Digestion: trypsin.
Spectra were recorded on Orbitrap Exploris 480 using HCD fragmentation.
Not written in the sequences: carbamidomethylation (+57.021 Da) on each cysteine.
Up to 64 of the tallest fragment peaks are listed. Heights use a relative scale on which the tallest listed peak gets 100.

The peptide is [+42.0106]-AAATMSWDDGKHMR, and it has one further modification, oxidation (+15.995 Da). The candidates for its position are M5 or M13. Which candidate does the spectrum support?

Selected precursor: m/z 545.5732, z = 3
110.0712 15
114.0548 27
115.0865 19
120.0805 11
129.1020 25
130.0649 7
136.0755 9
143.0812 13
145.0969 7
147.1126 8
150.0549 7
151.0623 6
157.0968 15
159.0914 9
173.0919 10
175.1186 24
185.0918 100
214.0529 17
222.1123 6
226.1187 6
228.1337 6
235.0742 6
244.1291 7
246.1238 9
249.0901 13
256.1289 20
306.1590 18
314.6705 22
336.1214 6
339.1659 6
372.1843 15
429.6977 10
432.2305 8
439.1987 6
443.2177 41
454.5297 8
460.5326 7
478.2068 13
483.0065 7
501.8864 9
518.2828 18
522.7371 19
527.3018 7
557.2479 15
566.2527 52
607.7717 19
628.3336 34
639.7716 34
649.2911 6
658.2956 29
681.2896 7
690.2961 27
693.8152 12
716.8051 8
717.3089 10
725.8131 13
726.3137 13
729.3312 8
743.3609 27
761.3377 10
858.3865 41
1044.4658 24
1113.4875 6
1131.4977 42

The peptide is [+42.0106]-AAATM[+15.9949]SWDDGKHMR; the site is M5. Compatible with y3 at 443.2177, y9^2 at 566.2527 and y9 at 1131.4977: M5. Not compatible: M13.

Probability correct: 99%
Fragment ions: 175.1186 (y1), 306.1590 (y2), 443.2177 (y3), 222.1123 (y3^2), 628.3336 (y5), 314.6705 (y5^2), 743.3609 (y6), 372.1843 (y6^2), 858.3865 (y7), 429.6977 (y7^2), 1044.4658 (y8), 522.7371 (y8^2), 1131.4977 (y9), 566.2527 (y9^2), 639.7716 (y10^2), 690.2961 (y11^2), 460.5326 (y11^3), 725.8131 (y12^2), 761.3377 (y13^2), 114.0548 (b1), 185.0918 (b2), 256.1289 (b3), 1113.4875 (y9-H2O), 557.2479 (y9-H2O^2), 607.7717 (y10-CH4SO^2), 658.2956 (y11-CH4SO^2), 681.2896 (y11-H2O^2), 693.8152 (y12-CH4SO^2), 716.8051 (y12-H2O^2), 729.3312 (y13-CH4SO^2), 339.1659 (b4-H2O), 157.0968 (a2), 228.1337 (a3), 115.0865 (int AA-CO), 143.0812 (int AA), 145.0969 (int AT-CO), 173.0919 (int AT), 226.1187 (int AAT-H2O), 235.0742 (int M[+15.9949]S), 244.1291 (int AAT), 249.0901 (int TM[+15.9949]), 336.1214 (int TM[+15.9949]S), 110.0712 (immonium H), 159.0914 (immonium W), 717.3089 (y12-H2O^2 isotope), 726.3137 (y12^2 isotope)